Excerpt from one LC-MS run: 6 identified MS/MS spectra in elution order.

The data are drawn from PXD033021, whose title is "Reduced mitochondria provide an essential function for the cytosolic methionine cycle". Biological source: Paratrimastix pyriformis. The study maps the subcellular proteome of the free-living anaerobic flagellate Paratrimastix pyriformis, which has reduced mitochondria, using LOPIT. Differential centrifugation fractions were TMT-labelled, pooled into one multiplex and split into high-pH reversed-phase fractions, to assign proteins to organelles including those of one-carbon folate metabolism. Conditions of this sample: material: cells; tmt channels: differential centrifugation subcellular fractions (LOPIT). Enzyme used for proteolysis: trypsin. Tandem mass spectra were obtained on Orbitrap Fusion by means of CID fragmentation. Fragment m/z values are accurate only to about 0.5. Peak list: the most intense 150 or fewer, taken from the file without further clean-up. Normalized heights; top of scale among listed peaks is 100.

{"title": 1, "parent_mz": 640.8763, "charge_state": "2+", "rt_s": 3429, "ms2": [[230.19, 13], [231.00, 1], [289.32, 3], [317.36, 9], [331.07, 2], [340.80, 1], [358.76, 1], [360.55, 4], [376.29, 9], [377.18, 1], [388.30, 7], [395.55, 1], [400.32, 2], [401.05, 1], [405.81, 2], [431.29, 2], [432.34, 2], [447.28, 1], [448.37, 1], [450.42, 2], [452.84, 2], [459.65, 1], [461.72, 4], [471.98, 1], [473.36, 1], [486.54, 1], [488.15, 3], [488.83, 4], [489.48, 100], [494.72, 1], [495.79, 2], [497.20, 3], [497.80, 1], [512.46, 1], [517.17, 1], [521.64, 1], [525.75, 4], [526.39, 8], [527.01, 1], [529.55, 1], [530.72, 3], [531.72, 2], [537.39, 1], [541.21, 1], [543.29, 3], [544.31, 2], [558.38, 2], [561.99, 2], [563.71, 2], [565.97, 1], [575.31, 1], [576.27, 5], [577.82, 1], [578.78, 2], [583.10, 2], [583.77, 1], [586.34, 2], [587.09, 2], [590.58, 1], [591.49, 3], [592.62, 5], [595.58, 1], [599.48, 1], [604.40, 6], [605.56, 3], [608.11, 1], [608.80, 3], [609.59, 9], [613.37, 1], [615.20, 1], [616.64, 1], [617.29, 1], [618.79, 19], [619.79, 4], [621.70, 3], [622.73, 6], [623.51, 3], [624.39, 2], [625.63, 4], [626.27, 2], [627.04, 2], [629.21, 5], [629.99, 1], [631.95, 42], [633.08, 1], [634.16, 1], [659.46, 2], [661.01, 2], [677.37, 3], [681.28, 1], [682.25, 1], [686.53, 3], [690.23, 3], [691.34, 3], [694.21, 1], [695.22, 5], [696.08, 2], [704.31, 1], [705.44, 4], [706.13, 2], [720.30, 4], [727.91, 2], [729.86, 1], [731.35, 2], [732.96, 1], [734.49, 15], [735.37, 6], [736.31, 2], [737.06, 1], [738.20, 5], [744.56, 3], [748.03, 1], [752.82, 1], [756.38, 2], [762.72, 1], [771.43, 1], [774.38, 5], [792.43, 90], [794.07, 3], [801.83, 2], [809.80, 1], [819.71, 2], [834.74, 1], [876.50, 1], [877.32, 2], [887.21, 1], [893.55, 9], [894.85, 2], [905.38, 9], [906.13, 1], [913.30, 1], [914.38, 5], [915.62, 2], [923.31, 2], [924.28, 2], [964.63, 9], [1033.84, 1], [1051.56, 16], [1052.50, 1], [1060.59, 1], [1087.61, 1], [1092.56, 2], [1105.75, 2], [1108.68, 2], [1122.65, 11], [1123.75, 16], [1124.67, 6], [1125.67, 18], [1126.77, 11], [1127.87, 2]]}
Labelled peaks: 376.29 = y1, 489.48 = y2, 604.40 = y3, 705.44 = y4, 893.55 = y6, 964.63 = y7, 317.36 = b1, 388.30 = b2, 576.27 = b4, 677.37 = b5, 905.38 = b7, 586.34 = y3-H2O, 774.38 = b6-H2O, 289.32 = a1, 792.43 = y5 or b6, 631.95 = parent-H2O(2+), 377.18 = y1+i, 605.56 = y3+i
Suggested sequence: (tmt)-SATSTDLK(tmt) (confident)
Mods: a TMT 6/10/11-plex tag on the N-terminus and a TMT 6/10/11-plex tag on K8
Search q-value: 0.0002
Species: Paratrimastix pyriformis
Order not fixed by the main ion series: T3-S4

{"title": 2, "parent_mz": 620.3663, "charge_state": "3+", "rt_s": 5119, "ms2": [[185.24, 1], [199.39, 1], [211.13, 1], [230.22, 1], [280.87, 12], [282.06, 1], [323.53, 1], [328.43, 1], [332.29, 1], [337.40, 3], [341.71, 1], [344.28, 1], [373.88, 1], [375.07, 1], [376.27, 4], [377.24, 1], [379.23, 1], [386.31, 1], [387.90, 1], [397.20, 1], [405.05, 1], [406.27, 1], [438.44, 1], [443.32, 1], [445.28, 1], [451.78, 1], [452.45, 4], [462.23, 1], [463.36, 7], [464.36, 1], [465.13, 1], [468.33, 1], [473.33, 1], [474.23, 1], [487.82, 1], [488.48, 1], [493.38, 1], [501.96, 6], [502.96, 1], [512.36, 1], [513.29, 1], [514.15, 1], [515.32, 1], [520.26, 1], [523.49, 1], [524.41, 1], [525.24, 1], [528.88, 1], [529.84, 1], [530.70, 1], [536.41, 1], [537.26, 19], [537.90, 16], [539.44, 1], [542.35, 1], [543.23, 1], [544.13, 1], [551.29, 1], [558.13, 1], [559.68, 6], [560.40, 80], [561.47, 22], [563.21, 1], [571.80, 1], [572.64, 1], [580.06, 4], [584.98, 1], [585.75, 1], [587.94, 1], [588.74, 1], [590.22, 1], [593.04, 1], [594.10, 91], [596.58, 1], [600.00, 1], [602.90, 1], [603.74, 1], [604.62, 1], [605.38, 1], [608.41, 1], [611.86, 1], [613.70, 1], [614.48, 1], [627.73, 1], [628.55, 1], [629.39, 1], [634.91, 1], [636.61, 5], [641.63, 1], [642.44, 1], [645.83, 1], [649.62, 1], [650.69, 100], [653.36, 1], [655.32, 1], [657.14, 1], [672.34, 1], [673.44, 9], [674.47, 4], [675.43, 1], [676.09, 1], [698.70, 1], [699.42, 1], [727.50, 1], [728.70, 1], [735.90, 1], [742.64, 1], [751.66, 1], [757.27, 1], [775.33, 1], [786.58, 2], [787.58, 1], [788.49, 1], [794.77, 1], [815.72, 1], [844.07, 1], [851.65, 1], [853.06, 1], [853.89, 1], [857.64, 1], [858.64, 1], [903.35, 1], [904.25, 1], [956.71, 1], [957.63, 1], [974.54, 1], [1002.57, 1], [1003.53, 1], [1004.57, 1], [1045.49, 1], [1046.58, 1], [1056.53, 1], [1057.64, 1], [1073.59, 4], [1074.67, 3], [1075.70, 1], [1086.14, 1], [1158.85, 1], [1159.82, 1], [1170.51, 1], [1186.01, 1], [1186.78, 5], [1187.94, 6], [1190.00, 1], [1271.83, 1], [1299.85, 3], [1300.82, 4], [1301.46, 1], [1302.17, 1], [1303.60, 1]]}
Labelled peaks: 376.27 = y1, 463.36 = y2, 560.40 = y3, 280.87 = y3(2+), 673.44 = y4, 337.40 = y4(2+), 452.45 = b5(2+), 501.96 = b6(2+), 1073.59 = b7, 537.26 = b7(2+), 1186.78 = b8, 594.10 = b8(2+), 1299.85 = b9, 650.69 = b9(2+), 377.24 = y1+i, 464.36 = y2+i, 561.47 = y3+i, 674.47 = y4+i, 1074.67 = b7+i
Suggested sequence: (tmt)-RVC(cam)EEVAIIPSK(tmt) (confident)
Mods: a TMT 6/10/11-plex tag on the N-terminus, carbamidomethylation on C3 and a TMT 6/10/11-plex tag on K12
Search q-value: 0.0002
Species: Paratrimastix pyriformis
Order not fixed by the main ion series: R1-E5

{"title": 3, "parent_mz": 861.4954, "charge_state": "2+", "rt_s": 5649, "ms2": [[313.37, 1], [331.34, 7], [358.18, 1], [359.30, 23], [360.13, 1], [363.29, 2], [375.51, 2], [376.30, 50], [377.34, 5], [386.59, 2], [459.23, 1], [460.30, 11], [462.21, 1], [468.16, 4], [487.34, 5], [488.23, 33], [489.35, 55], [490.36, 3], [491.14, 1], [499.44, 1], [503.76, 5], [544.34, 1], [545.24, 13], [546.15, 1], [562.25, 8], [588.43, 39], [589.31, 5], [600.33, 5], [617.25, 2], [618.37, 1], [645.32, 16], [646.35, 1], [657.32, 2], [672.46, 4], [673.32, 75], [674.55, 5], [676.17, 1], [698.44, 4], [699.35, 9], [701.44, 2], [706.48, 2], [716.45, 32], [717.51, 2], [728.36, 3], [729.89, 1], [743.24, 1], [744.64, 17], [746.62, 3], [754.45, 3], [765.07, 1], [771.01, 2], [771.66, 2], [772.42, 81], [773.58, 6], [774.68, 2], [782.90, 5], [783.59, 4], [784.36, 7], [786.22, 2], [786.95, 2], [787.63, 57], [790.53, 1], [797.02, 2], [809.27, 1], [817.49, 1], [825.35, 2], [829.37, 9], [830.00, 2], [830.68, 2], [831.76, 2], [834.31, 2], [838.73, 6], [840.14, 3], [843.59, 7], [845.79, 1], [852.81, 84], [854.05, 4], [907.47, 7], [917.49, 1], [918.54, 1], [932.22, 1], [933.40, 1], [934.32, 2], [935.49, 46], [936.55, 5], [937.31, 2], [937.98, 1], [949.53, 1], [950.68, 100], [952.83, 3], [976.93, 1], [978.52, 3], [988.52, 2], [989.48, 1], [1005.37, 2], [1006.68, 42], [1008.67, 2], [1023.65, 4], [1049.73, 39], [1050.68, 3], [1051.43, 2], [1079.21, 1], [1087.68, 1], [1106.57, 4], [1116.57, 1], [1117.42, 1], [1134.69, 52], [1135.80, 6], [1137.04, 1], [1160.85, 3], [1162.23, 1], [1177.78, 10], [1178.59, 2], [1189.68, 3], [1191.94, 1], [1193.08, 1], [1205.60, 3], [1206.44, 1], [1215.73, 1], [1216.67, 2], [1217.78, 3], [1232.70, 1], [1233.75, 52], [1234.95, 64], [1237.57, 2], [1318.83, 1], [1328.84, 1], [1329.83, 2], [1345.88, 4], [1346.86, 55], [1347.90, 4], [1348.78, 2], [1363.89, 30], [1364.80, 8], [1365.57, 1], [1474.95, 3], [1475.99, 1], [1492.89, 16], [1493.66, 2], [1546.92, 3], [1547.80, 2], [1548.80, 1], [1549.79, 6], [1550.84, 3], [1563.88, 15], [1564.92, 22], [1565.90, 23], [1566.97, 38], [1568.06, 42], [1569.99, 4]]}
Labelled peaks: 376.30 = y1, 489.35 = y2, 588.43 = y3, 716.45 = y4, 787.63 = y5, 950.68 = y6, 1049.73 = y7, 1177.78 = y8, 1234.95 = y9, 1363.89 = y10, 359.30 = b1, 488.23 = b2, 545.24 = b3, 673.32 = b4, 772.42 = b5, 935.49 = b6, 1006.68 = b7, 1134.69 = b8, 1233.75 = b9, 1346.86 = b10, 699.35 = y4-NH3, 1160.85 = y8-NH3, 1217.78 = y9-NH3, 1345.88 = y10-H2O, 754.45 = b5-H2O, 1216.67 = b9-NH3, 1329.83 = b10-NH3, 331.34 = a1, 460.30 = a2, 645.32 = a4, 852.81 = parent-H2O(2+), 360.13 = b1+i, 377.34 = y1+i, 490.36 = y2+i, 546.15 = b3+i, 589.31 = y3+i, 717.51 = y4+i, 773.58 = b5+i, 936.55 = b6+i, 1050.68 = y7+i, 1135.80 = b8+i, 1178.59 = y8+i, 1347.90 = b10+i, 1364.80 = y10+i
Suggested sequence: (tmt)-EEGQVYAQVLK(tmt) (confident)
Mods: a TMT 6/10/11-plex tag on the N-terminus and a TMT 6/10/11-plex tag on K11
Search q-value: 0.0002
Species: Paratrimastix pyriformis
Order not fixed by the main ion series: none

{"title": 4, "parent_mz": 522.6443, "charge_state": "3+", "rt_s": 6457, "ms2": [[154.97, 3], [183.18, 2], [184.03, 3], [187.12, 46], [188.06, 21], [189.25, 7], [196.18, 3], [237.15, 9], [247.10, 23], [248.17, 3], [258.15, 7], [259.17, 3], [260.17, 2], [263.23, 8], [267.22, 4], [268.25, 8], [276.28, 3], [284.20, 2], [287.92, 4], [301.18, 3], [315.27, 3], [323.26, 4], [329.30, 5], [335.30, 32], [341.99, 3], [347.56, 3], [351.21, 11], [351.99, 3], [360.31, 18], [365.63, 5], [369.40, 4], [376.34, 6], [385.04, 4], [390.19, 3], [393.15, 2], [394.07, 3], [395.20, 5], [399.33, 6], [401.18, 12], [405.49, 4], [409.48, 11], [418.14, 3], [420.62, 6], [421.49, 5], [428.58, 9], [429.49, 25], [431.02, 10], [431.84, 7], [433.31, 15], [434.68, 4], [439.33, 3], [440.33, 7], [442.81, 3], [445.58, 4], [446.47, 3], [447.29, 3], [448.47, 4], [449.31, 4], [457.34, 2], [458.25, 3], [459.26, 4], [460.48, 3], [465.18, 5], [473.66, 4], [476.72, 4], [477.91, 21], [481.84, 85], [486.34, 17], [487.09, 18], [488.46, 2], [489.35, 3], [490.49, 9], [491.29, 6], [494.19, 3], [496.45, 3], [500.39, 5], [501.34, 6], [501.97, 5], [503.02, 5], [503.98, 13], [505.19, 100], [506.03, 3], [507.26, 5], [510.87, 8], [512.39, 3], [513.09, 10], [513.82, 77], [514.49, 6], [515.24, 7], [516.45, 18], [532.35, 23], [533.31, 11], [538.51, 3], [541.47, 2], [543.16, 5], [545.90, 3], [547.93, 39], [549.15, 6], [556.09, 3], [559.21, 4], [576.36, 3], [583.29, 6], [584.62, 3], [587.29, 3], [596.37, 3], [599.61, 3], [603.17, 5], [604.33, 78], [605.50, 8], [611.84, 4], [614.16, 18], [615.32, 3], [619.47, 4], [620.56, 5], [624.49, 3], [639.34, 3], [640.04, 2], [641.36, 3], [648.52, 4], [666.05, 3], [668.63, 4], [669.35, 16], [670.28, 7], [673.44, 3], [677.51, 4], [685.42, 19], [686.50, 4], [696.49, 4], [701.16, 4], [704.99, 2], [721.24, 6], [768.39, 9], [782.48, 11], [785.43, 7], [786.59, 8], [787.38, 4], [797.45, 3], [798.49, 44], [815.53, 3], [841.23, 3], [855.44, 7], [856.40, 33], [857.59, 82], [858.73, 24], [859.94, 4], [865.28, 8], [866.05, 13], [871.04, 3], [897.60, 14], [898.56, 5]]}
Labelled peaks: 401.18 = y3, 532.35 = y4, 669.35 = y5, 335.30 = y5(2+), 768.39 = y6, 433.31 = y7(2+), 481.84 = y8(2+), 329.30 = b1, 604.33 = b4, 798.49 = b6, 897.60 = b7, 605.50 = b4+i, 670.28 = y5+i, 898.56 = b7+i
Suggested sequence: (tmt)-VFGAPPVHMILR (confident)
Mods: a TMT 6/10/11-plex tag on the N-terminus
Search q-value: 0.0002
Species: Paratrimastix pyriformis
Order not fixed by the main ion series: F2-A4, I10-R12

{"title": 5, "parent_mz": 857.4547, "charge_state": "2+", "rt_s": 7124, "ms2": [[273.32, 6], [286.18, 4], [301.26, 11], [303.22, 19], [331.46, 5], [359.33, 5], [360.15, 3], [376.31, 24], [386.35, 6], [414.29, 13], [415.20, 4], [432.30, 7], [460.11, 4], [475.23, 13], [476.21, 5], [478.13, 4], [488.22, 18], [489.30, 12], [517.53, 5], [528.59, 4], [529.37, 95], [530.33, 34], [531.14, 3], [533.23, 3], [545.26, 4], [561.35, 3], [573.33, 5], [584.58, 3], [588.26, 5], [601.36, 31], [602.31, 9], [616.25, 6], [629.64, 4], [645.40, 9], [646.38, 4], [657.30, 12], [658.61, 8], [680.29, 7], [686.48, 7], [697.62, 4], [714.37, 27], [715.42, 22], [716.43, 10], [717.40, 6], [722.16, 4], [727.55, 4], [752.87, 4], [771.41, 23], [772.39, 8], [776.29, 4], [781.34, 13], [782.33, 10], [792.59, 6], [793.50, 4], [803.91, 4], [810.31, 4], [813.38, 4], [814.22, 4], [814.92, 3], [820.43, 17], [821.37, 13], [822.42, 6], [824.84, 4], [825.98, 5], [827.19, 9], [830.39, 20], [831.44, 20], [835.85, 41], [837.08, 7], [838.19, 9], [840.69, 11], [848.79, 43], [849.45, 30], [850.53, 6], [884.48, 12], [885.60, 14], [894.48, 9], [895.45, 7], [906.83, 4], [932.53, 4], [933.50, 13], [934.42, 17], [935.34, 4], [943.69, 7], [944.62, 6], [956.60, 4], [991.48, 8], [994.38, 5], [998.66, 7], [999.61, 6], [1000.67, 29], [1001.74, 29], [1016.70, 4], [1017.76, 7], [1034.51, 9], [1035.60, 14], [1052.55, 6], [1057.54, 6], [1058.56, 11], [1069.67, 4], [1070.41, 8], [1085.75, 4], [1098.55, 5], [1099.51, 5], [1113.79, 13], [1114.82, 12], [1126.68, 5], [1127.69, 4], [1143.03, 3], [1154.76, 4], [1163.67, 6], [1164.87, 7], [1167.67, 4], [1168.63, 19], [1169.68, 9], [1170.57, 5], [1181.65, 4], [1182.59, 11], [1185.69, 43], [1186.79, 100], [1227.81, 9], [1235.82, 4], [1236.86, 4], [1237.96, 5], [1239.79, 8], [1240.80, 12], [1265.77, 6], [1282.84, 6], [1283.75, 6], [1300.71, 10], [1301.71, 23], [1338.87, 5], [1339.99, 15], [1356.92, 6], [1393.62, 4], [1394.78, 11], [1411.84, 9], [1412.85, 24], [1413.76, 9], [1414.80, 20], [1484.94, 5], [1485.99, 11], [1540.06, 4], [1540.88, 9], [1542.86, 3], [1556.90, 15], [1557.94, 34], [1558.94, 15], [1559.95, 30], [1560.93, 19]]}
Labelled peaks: 303.22 = y2, 432.30 = y3, 533.23 = y4, 680.29 = y5, 781.34 = y6, 894.48 = y7, 1057.54 = y8, 1185.69 = y9, 1300.71 = y10, 301.26 = b1, 414.29 = b2, 529.37 = b3, 657.30 = b4, 820.43 = b5, 933.50 = b6, 1034.51 = b7, 1181.65 = b8, 1411.84 = b10, 286.18 = y2-NH3, 1167.67 = y9-H2O, 1168.63 = y9-NH3, 1016.70 = b7-H2O, 1163.67 = b8-H2O, 1265.77 = b9-NH3, 1394.78 = b10-NH3, 273.32 = a1, 386.35 = a2, 848.79 = parent-H2O(2+), 530.33 = b3+i, 1169.68 = y9-NH3+i
Suggested sequence: (tmt)-ALDQYLTFTEQR (confident)
Mods: a TMT 6/10/11-plex tag on the N-terminus
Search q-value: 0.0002
Species: Paratrimastix pyriformis
Order not fixed by the main ion series: Q11-R12

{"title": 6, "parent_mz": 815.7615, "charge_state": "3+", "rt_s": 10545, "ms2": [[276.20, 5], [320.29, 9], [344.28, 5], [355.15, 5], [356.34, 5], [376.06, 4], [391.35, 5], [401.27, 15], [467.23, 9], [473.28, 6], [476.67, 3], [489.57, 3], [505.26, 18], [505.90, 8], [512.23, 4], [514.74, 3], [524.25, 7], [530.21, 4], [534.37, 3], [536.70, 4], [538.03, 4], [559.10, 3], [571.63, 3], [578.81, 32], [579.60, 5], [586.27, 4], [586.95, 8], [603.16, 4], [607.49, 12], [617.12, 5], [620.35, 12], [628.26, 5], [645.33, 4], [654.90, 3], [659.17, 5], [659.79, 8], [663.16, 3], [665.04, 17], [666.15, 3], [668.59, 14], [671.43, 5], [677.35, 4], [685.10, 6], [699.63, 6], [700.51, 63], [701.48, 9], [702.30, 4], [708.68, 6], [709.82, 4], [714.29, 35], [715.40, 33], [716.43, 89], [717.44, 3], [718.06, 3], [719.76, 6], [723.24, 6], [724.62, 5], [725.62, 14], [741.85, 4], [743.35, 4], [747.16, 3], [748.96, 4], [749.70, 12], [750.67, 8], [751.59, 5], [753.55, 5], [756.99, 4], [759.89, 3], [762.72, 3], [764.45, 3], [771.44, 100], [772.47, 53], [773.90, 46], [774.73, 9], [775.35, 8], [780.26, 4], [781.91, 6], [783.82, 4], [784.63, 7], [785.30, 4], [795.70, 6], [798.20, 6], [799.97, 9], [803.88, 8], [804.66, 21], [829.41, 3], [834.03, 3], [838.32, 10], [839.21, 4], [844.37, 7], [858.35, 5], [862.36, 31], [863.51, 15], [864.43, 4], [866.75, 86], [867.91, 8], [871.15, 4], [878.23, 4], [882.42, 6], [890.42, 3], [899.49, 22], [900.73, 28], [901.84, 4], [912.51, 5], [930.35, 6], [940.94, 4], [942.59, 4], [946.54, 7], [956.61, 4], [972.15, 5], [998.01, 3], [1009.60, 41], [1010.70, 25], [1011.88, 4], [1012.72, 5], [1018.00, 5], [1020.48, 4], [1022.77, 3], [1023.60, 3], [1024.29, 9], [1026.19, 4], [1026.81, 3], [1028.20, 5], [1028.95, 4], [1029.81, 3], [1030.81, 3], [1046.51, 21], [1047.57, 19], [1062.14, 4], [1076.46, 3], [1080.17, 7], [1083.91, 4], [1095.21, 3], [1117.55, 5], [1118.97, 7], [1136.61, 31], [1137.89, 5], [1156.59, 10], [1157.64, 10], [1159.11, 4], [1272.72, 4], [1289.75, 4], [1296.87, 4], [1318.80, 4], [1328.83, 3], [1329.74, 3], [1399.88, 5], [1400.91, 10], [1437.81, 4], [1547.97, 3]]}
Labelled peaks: 401.27 = y3, 714.29 = y6, 771.44 = y7, 899.49 = y8, 1046.51 = y9, 1117.55 = y10, 645.33 = y12(2+), 344.28 = b1, 586.27 = b3, 862.36 = b5, 1009.60 = b6, 505.26 = b6(2+), 1156.59 = b7, 578.81 = b7(2+), 607.49 = b8(2+), 665.04 = b9(2+), 700.51 = b10(2+), 773.90 = b11(2+), 838.32 = b12(2+), 866.75 = b13(2+), 772.47 = y7+i, 863.51 = b5+i, 1010.70 = b6+i
Suggested sequence: (tmt)-NLEYLFFGDAFQGPSELLR (confident)
Mods: a TMT 6/10/11-plex tag on the N-terminus
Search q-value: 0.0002
Species: Paratrimastix pyriformis
Order not fixed by the main ion series: L2-E3, Y4-L5, P14-E16, L17-R19